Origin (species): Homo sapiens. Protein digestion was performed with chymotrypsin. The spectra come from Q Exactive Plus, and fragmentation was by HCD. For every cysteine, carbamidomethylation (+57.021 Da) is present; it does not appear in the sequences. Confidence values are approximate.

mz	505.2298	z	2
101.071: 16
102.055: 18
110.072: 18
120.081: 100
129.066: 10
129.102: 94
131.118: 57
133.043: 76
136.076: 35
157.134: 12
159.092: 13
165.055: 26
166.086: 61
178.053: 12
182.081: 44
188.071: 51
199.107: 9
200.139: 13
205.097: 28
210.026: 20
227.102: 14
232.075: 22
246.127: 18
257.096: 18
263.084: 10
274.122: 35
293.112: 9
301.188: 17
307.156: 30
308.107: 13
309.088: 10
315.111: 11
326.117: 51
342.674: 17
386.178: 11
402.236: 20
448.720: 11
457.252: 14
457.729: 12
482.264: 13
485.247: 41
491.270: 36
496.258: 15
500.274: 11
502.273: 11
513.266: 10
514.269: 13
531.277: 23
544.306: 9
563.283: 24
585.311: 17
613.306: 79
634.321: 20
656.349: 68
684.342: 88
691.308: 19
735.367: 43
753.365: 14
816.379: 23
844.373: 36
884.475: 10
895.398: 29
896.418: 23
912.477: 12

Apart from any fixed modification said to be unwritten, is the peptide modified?
No.

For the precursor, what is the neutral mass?
The value is 1008.445 Da, the product of (m/z − 1.00728) and 2.

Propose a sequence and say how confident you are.
RDGGVQACF
Match confidence: very high, 99%

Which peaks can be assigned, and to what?
101.071 immonium Q
120.081 immonium F
133.043 immonium C(cam)
166.086 y(1)
307.156 b(6)^2+
308.107 y(2)-H2O
326.117 y(2)
342.674 b(7)^2+
386.178 b(4)
457.252 a(5)
485.247 b(5)
585.311 a(6)
613.306 b(6)
656.349 a(7)
684.342 b(7)
816.379 a(8)
844.373 b(8)

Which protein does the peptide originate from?
Guanine nucleotide-binding protein G(i) subunit alpha-3 (GNAI3, P08754), residues 132 to 140.

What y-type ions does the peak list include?
y1 and y2.